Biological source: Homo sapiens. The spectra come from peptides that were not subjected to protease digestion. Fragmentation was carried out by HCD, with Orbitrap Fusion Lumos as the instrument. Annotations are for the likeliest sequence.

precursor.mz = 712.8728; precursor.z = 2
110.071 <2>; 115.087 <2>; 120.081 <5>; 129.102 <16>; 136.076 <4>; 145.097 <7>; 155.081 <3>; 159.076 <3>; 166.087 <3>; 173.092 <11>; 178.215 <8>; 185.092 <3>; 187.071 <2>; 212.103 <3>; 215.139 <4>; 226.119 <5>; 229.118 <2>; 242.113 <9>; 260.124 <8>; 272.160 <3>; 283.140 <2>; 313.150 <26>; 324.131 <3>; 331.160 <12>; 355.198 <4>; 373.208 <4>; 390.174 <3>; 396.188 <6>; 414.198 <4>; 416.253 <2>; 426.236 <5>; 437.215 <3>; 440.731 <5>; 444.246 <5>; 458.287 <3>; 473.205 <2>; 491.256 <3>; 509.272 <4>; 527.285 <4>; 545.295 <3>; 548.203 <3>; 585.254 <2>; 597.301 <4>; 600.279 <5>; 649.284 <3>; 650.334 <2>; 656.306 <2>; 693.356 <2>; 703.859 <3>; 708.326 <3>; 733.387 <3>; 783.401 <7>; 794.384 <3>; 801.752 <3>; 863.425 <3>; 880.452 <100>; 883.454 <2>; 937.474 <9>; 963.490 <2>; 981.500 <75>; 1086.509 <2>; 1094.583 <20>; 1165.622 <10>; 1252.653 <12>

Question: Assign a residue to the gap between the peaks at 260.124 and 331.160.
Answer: Observed difference: 71.036. Matching residue: alanine (A). Residue mass: 71.037.

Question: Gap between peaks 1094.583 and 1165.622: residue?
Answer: Delta = 71.039; match: alanine (A) (residue mass 71.037).

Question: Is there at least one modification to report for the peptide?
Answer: Nope.

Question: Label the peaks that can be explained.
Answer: [(166.09, "y1 +F"), (597.30, "y5"), (783.40, "y7 +SV"), (880.45, "y8 +P"), (440.73, "y8^2"), (981.50, "y9 +T"), (491.26, "y9^2"), (1094.58, "y10 +I"), (1165.62, "y11 +A"), (1252.65, "y12 +S"), (173.09, "b2 +TA"), (260.12, "b3 +S"), (331.16, "b4 +A"), (444.25, "b5 +I"), (545.30, "b6 +T"), (863.43, "y8-NH3"), (963.49, "y9-H2O"), (155.08, "b2-H2O"), (242.11, "b3-H2O"), (313.15, "b4-H2O"), (426.24, "b5-H2O"), (527.29, "b6-H2O"), (145.10, "a2"), (416.25, "a5"), (159.08, "internal AS"), (185.09, "internal PS"), (215.14, "internal IT"), (272.16, "internal SAI"), (373.21, "internal SAIT"), (120.08, "immonium F")]

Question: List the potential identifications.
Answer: {"TASAITPSVSRTSF": "99%"}